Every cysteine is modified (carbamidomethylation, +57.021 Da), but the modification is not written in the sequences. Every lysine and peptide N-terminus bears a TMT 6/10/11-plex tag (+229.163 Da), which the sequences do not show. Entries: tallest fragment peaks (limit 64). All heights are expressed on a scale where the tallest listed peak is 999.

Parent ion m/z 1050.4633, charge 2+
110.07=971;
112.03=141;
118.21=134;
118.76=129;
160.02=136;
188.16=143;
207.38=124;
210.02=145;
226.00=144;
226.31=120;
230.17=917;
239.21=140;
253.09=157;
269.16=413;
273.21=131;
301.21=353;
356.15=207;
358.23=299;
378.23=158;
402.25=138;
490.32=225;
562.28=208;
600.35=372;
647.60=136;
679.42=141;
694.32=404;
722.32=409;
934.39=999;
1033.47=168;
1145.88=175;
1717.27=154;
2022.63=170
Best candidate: ATCCPDVQPEEAEDHL [fairly confident, 90%]
Calculated monoisotopic mass: 2098.9139 Da
Species: Homo sapiens
Residues whose order the peaks leave open: T2-C3, P5-D6, Q8-D14, H15-L16
Assigned peaks:
110.07=971 Imm-H;
112.03=141 ?;
118.21=134 ?;
118.76=129 ?;
160.02=136 ?;
188.16=143 ?;
207.38=124 ?;
210.02=145 ?;
226.00=144 ?;
226.31=120 ?;
230.17=917 whole tag;
239.21=140 ?;
253.09=157 int DH;
269.16=413 y(2);
273.21=131 a(1);
301.21=353 b(1);
356.15=207 int PEE;
358.23=299 ?;
378.23=158 ?;
402.25=138 ?;
490.32=225 ?;
562.28=208 b(3);
600.35=372 ?;
647.60=136 ?;
679.42=141 ?;
694.32=404 a(4);
722.32=409 b(4);
934.39=999 b(6);
1033.47=168 b(7);
1145.88=175 ?;
1717.27=154 ?;
2022.63=170 ?

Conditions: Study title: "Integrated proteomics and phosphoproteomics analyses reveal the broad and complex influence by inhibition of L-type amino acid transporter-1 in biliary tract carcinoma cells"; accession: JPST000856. Biological source: Homo sapiens. Proteolysis was carried out with trypsin. The measurements were made on Q Exactive.